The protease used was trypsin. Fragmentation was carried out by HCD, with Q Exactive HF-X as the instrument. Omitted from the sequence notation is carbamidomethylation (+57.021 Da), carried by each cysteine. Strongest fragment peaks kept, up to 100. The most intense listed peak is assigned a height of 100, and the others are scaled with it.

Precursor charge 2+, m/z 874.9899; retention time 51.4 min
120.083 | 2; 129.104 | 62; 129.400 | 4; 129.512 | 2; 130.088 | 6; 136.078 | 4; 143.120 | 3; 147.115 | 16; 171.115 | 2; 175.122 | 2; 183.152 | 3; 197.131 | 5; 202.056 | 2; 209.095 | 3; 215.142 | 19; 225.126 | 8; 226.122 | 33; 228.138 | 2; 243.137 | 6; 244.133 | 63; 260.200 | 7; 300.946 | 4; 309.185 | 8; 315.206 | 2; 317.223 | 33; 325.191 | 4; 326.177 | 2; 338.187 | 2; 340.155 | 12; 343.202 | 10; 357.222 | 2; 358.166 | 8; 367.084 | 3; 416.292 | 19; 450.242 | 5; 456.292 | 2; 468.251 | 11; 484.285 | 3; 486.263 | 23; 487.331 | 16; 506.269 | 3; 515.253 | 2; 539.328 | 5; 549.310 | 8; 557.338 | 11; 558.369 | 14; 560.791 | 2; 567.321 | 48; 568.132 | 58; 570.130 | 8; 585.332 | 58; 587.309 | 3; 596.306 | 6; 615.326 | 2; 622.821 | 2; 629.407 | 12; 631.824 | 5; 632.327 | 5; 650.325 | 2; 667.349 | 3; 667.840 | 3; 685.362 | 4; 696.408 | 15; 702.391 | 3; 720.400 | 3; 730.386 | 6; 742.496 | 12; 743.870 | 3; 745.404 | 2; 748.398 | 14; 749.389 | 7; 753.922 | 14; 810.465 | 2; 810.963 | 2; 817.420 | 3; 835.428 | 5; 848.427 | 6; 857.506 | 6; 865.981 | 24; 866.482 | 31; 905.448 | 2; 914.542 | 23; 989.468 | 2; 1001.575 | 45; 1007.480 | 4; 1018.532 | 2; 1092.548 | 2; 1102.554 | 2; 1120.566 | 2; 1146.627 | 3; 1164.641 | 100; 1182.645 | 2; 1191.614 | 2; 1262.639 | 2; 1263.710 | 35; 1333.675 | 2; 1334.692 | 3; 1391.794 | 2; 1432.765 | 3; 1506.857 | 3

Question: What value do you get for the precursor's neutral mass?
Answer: A neutral mass of 1747.965 Da follows from (m/z − 1.00728) × 2.

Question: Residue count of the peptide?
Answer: A total of 17 residues.

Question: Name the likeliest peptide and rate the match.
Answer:
  EIDKVYSGDIAAAVGLK, 0.99

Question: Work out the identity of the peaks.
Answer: 1164.641 (y12), 244.133 (int(DK)), 129.104 (y1-H2O), 585.332 (b5), 567.321 (b5-H2O), 1001.575 (y11), 1263.710 (y13), 317.223 (y3), 866.482 (precursor-H2O^2+ iso1), 865.981 (precursor-H2O^2+), 914.542 (y10), 486.263 (b4), 416.292 (y4), 215.142 (a2), 147.115 (y1), 487.331 (y5), 696.408 (y14^2+), 558.369 (y6), 748.398 (b6), 753.922 (y15^2+), 629.407 (y7), 340.155 (b3-H2O), 742.496 (y8), 468.251 (b4-H2O), 557.338 (a5), 343.202 (int(DKV)), 358.166 (b3), 225.126 (b2-H2O), 260.200 (y2), 730.386 (b6-H2O), 243.137 (b2), 596.306 (b11^2+), 130.088 (y1-NH3), 632.327 (b12^2+ iso1), 835.428 (b7), 631.824 (b12^2+), 136.078 (Y immonium), 1007.480 (b9), 667.349 (b13^2+), 817.420 (b7-H2O), 506.269 (int(DKVY)), 720.400 (a6), 1146.627 (y12-H2O), 143.120 (int(AV-CO)), 1191.614 (b11), 1333.675 (b13), 810.963 (y16^2+ iso1), 622.821 (b12-H2O^2+), 171.115 (int(AV)), 1262.639 (b12), 810.465 (y16^2+), 560.791 (b10^2+), 228.138 (int(AVG)), 745.404 (y15-NH3^2+), 1102.554 (b10-H2O), 1120.566 (b10), 989.468 (b9-H2O)

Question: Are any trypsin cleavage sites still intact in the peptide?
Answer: The missed-cleavage count is 1, with no cut after K4.

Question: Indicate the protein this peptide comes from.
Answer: Elongation factor G (fusA, A0A2R7ZU98, Carnobacterium divergens), residues 365 to 381.